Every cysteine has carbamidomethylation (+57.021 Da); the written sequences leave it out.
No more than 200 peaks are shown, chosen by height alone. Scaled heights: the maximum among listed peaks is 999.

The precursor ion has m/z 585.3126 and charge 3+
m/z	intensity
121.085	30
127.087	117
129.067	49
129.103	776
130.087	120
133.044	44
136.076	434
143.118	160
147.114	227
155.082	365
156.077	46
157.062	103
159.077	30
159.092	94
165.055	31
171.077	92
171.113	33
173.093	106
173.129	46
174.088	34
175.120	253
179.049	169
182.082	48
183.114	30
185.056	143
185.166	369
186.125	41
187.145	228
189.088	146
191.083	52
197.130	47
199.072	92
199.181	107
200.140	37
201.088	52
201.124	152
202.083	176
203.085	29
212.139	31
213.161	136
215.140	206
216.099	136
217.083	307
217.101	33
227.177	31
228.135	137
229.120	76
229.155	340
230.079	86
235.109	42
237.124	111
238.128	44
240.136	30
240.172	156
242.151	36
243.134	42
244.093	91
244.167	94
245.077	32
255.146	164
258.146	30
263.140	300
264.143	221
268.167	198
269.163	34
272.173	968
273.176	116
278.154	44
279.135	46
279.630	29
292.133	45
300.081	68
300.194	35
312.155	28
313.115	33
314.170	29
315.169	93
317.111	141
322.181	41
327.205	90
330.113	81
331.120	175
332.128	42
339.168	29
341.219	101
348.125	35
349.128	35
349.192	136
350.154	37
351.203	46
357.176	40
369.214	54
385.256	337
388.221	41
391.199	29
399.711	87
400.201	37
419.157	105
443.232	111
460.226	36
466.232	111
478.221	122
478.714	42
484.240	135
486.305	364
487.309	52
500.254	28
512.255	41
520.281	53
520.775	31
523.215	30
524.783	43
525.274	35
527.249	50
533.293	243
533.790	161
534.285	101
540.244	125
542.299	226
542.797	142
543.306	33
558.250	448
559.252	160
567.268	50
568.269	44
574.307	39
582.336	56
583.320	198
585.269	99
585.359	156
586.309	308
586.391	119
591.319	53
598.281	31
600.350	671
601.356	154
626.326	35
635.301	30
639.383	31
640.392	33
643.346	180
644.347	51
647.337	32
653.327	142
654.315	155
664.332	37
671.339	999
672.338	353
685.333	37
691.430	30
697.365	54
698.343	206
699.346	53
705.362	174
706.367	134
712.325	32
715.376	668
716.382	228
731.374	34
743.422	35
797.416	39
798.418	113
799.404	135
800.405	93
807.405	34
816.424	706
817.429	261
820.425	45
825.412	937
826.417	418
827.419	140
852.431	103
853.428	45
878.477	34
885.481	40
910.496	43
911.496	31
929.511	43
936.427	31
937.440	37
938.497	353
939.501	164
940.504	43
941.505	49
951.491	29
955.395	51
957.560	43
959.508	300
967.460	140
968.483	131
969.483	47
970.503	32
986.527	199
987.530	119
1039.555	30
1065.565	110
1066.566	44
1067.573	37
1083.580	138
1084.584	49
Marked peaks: 175.12 y1 | 272.17 y2 | 385.26 y3 | 486.31 y4 | 600.35 y5 | 715.38 y6 | 816.42 y7 | 929.51 y8 | 986.53 y9 | 1083.58 y10 | 542.30 y10^2 | 186.13 b2 | 315.17 b3 | 443.23 b4 | 558.25 b5 | 279.63 b5^2 | 671.34 b6 | 825.41 b8 | 938.50 b9 | 1039.56 b10 | 520.28 b10^2 | 685.33 b13^2 | 255.15 y2-17 | 582.34 y5-18 | 583.32 y5-17 | 697.37 y6-18 | 698.34 y6-17 | 798.42 y7-18 | 799.40 y7-17 | 399.71 y7-18^2 | 400.20 y7-17^2 | 1065.57 y10-18 | 533.29 y10-18^2 | 647.34 y12-18^2 | 540.24 b5-18 | 653.33 b6-18 | 654.32 b6-17 | 807.41 b8-18 | 643.35 a6 | 797.42 a8 | 910.50 a9 | 127.09 PG-28 internal | 143.12 GL-28 internal | 155.08 PG internal | 171.11 GL internal | 187.15 LT-28 internal | 189.09 TD-28 internal | 197.13 LT-18 internal | 199.07 TD-18 internal | 201.12 DI-28 internal | 202.08 DN-28 internal | 215.14 LT internal | 216.10 NT internal | 217.08 TD internal | 229.12 DI internal | 230.08 DN internal | 244.09 QD internal | 268.17 IPG internal | 357.18 QDI internal | 369.21 PGLT internal | 484.24 PGLTD internal | 598.28 PGLTDN internal | 203.09 DN-28 internal isotope | 217.10 NT internal isotope | 273.18 y2 isotope | 487.31 y4 isotope | 533.79 y10-18^2 isotope | 542.80 y10^2 isotope | 559.25 b5 isotope | 601.36 y5 isotope | 644.35 a6 isotope | 672.34 b6 isotope | 699.35 y6-17 isotope | 716.38 y6 isotope | 800.41 y7-17 isotope | 817.43 y7 isotope | 826.42 b8 isotope | 827.42 b8 2nd isotope | 911.50 a9 isotope | 939.50 b9 isotope | 940.50 b9 2nd isotope | 941.51 b9 3rd isotope | 987.53 y9 isotope | 1066.57 y10-18 isotope | 1067.57 y10-18 2nd isotope | 1084.58 y10 isotope
Best hit: KGEQDIPGLTDNTIPR
Certainty: 99%
Modified residues: none
Theoretical neutral mass: 1752.9006 Da
Share of listed intensity explained: 61%
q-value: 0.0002
Protein: 40S ribosomal protein S6 (NEMVEDRAFT_v1g245093, A7SGC3)
Residues: 116-131
Neutral mass: 1752.916 Da
Residues whose order the peaks leave open: K1-G2

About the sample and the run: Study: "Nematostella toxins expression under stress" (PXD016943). The specimen is from Nematostella vectensis. The protein sample was treated with trypsin for digestion. Recorded with HCD fragmentation (instrument: Q Exactive).